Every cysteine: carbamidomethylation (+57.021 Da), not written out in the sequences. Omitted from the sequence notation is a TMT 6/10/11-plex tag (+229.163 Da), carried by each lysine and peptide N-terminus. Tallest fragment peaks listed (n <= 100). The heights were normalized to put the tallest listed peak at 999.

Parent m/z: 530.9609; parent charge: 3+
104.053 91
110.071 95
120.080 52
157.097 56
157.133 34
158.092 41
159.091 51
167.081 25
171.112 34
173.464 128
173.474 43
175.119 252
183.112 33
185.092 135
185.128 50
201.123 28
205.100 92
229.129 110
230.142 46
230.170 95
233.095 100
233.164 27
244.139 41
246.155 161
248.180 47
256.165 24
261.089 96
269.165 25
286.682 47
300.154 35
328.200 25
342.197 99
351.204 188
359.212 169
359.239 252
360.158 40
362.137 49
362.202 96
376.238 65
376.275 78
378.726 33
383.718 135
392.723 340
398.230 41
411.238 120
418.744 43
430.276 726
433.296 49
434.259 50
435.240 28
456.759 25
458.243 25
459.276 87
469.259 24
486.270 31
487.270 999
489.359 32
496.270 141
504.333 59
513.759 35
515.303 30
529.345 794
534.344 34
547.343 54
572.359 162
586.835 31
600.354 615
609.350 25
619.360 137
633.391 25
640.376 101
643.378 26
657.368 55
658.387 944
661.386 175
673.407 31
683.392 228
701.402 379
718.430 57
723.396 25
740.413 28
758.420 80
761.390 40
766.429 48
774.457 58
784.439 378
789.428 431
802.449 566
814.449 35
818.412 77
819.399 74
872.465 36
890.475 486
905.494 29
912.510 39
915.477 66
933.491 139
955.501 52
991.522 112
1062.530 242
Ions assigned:
487.270 → b2
658.387 → y6
529.345 → y5
430.276 → y4
600.354 → b3
802.449 → b5
890.475 → y8
789.428 → y7
701.402 → b4
784.439 → b5-H2O
359.239 → y3
175.119 → y1
1062.530 → b7
683.392 → b4-H2O
359.212 → b1
572.359 → a3
246.155 → y2
933.491 → b6
991.522 → y9
229.129 → y2-NH3
640.376 → y6-H2O
233.095 → int TM
261.089 → int ME
230.170 → cleaved tag
205.100 → int TM-CO
104.053 → imm. M
459.276 → a2
915.477 → b6-H2O
774.457 → a5
185.128 → int AI
362.137 → int TME
158.092 → y1-NH3
360.158 → int MEV
872.465 → y8-H2O
300.154 → int EVA
157.133 → int AI-CO
171.112 → int VA
673.407 → a4
905.494 → a6
256.165 → int AIA
469.259 → b2-H2O
Putative IDs:
- EQITTMEVAIAR	confident
Modified residues: only the fixed ones
Calculated mass: 1589.8650 Da
Mass error: -2.6 ppm
Share of listed intensity explained: 71%
Bond coverage: 11 of 11
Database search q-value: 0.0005
From protein: Prefoldin subunit 3 (CTHT_0016360, G0S287)
Position in protein: 161-172
Species: Chaetomium thermophilum
Neutral mass: 1589.861 Da
Apparently also in the isolation window: FGINIGGSGQSAVR/3 at m/z 531.30, with b2 434.259, b3 547.343, b4 661.386, y8 761.390, y9 818.412

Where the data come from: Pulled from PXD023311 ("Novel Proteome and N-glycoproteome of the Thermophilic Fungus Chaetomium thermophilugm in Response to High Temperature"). The biological material was derived from Thermochaetoides thermophila. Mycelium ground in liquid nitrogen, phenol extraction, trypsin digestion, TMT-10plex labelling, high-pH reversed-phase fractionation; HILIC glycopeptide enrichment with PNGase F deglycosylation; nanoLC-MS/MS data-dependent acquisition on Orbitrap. Sample conditions: strain: CGMCC 3.17990; material: mycelium; medium: CCM medium; time: 3 days growth; temperature: 30, 50 and 55 °C mixed in one TMT set; fraction: 16. Protein digestion was performed with trypsin. Instrument: Q Exactive Plus, HCD.